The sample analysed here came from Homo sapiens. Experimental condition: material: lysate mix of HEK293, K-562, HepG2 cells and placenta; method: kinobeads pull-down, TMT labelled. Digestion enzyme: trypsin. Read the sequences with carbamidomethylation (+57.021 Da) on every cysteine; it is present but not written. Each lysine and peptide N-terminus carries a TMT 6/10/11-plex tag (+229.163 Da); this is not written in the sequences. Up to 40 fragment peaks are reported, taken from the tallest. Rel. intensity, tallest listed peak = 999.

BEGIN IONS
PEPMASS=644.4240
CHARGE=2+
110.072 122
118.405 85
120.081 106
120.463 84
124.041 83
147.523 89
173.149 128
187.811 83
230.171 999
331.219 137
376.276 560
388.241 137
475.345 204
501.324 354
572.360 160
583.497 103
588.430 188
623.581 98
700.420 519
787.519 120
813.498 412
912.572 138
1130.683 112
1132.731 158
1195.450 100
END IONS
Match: TGIAQLVK
How sure: secure
Other contenders: n/a
Modifications: only the fixed ones
Monoisotopic mass: 1286.8328 Da
Mass error: +0.5 ppm
Backbone bonds with an ion: 7 of 7
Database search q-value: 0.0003
Taxon: Homo sapiens
Assignments: 376.28 (y1); 475.35 (y2); 588.43 (y3); 787.52 (y5); 331.22 (b1); 388.24 (b2); 501.32 (b3); 572.36 (b4); 700.42 (b5); 813.50 (b6); 912.57 (b7); 230.17 (tag ion)